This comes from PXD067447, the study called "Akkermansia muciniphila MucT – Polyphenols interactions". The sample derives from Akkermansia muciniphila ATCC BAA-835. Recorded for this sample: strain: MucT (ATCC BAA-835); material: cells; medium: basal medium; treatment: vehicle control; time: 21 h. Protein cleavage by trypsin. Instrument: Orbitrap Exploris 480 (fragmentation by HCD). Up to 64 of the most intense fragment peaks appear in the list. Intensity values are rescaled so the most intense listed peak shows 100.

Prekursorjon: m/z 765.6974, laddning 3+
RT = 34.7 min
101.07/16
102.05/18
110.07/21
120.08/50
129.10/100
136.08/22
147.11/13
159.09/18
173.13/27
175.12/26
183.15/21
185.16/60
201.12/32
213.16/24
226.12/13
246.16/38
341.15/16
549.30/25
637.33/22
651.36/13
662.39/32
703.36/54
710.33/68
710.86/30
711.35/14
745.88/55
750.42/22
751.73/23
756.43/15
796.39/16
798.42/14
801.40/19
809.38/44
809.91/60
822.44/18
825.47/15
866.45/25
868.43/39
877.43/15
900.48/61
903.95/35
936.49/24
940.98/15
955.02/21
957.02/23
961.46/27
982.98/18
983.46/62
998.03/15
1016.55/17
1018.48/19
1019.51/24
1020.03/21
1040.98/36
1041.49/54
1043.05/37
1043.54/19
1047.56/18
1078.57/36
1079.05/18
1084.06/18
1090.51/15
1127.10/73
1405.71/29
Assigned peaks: 175.12 = y1 +R, 246.16 = y2 +A, 637.33 = y5 +LYD, 750.42 = y6 +L, 936.49 = y7 +W, 1405.71 = y11, 703.36 = y11++, 796.39 = y12++ +W, 868.43 = y14++ +GS, 903.95 = y15++ +A, 961.46 = y16++ +D, 1018.48 = y17++ +N, 1047.56 = y8-NH3, 102.05 = imm E, 136.08 = imm Y, 159.09 = imm W
Peptide candidates:
  ASTNDAGSWPEDKWLLYDAR	very strong
Modifications: none
Monoisotopic mass: 2294.0604 Da
Share of listed intensity explained: 23%
Bond coverage: 11 of 19
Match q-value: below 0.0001
From protein: exo-alpha-sialidase (Amuc_1835, B2UN42)
Position in protein: 612-631
Organism: Akkermansia muciniphila
Measured neutral mass: 2294.070 Da